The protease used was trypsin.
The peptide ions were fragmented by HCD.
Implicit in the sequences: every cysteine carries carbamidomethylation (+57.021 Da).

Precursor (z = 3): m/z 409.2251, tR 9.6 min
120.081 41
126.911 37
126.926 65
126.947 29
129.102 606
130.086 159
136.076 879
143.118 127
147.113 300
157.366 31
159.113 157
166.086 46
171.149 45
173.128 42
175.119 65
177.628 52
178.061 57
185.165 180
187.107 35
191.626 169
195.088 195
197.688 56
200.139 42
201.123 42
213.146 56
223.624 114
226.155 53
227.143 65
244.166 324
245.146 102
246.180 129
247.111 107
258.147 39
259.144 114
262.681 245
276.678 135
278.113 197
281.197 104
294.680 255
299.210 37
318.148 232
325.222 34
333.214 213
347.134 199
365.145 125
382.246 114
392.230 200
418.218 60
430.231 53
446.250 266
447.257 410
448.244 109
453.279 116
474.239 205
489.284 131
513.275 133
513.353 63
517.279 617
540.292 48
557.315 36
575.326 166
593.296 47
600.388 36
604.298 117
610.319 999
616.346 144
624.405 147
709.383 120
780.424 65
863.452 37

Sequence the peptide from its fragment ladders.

With a charge of 3+, the precursor at m/z 409.2251 amounts to 1224.653 Da as a neutral molecule.

y ions in order from the C-terminus, measured from water plus a proton (19.018):
y1 147.113: +128.095 = K
y2 246.180: +99.067 = V
y3 333.214: +87.034 = S
y4 447.257: +114.043 = N
y5 610.319: +163.062 = Y
y6 709.383: +99.064 = V
y7 780.424: +71.041 = A
Beyond the last y ion, up to the whole peptide (MH+): 445.24 = residues not identified by this step

The b series is read from the N-terminus and starts from a proton (1.007):
b2 200.139: +199.132 = perhaps A + K (order unknown)
b3 299.210: +99.071 = V
b4 446.250: +147.040 = M(+15.99)
b5 517.279: +71.029 = A
b6 616.346: +99.067 = V

Together the steps give [199.132]VM(ox)AVYNSVK, with each open stretch written as its mass.

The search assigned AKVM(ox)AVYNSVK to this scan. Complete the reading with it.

AK accounts for the 199.132 gap (calc. 199.132).
Whole peptide: calculated 1224.654 Da, measured 1224.653.

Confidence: almost certain, 99%
Fragment ions:
* 147.113 = y1
* 246.180 = y2
* 333.214 = y3
* 447.257 = y4
* 610.319 = y5
* 709.383 = y6
* 780.424 = y7
* 200.139 = b2
* 299.210 = b3
* 446.250 = b4
* 223.624 = b4^2
* 517.279 = b5
* 259.144 = b5^2
* 616.346 = b6
* 540.292 = b10^2
* 129.102 = y1-H2O
* 130.086 = y1-NH3
* 430.231 = y4-NH3
* 593.296 = y5-NH3
* 281.197 = b3-H2O
* 382.246 = b4-CH4SO
* 453.279 = b5-CH4SO
* 489.284 = a5
* 159.113 = int SV-CO
* 187.107 = int SV
* 247.111 = int VM(ox)
* 278.113 = int YN
* 318.148 = int VM(ox)A
* 347.134 = int YNS-H2O
* 365.145 = int YNS
* 136.076 = imm Y